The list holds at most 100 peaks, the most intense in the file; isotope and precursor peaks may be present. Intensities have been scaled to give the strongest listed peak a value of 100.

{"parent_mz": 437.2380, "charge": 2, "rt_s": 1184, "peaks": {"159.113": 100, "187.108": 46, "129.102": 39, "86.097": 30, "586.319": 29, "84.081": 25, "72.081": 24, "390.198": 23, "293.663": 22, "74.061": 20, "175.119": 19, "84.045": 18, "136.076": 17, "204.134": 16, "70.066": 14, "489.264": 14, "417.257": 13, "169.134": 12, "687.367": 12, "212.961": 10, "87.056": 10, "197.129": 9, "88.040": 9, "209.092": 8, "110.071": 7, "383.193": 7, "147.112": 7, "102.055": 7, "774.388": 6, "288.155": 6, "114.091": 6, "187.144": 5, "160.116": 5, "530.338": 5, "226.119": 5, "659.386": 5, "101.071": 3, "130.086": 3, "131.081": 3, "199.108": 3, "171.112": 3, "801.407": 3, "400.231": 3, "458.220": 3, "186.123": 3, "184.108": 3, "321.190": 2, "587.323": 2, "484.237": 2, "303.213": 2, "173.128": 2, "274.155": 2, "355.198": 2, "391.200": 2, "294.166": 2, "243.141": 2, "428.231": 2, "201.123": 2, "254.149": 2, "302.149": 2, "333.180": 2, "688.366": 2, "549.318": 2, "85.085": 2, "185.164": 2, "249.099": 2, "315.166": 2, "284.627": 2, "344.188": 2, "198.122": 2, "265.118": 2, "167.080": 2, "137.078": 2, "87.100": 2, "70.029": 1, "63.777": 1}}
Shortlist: {"SVTPVGEGK": "99%"}
Theoretical neutral mass: 872.4603 Da
Mass error: +1.3 ppm
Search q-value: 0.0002
Protein's organism: Dreissena polymorpha
Precursor neutral mass: 872.461 Da
Order not fixed by the main ion series: S1-V2
Matched peaks: 70.066: imm P | 72.081: imm V | 74.061: imm T | 84.045: imm E-H2O | 84.081: imm K-NH3 | 85.085: imm K-NH3 M+1 | 102.055: imm E | 129.102: y1-H2O | 130.086: y1-NH3 | 147.112: y1 | 159.113: a2 | 160.116: a2 M+1 | 169.134: internal-PV-CO | 171.112: internal-TP-CO | 173.128: internal-VT-CO | 186.123: y2-H2O | 187.108: b2 | 197.129: internal-PV | 199.108: internal-TP | 201.123: internal-VT | 204.134: y2 | 254.149: internal-PVG | 288.155: b3 | 293.663: y6^2 | 294.166: y6^2 M+1 | 315.166: y3-H2O | 333.180: y3 | 344.188: y7^2 | 355.198: internal-TPVG | 383.193: internal-PVGE | 390.198: y4 | 391.200: y4 M+1 | 428.231: precursor-H2O^2 | 489.264: y5 | 586.319: y6 | 587.323: y6 M+1 | 687.367: y7 | 688.366: y7 M+1

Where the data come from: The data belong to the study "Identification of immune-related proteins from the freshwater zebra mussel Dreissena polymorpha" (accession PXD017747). The analysed material came from Dreissena polymorpha. For digestion, trypsin was used. Source instrument: Q Exactive HF.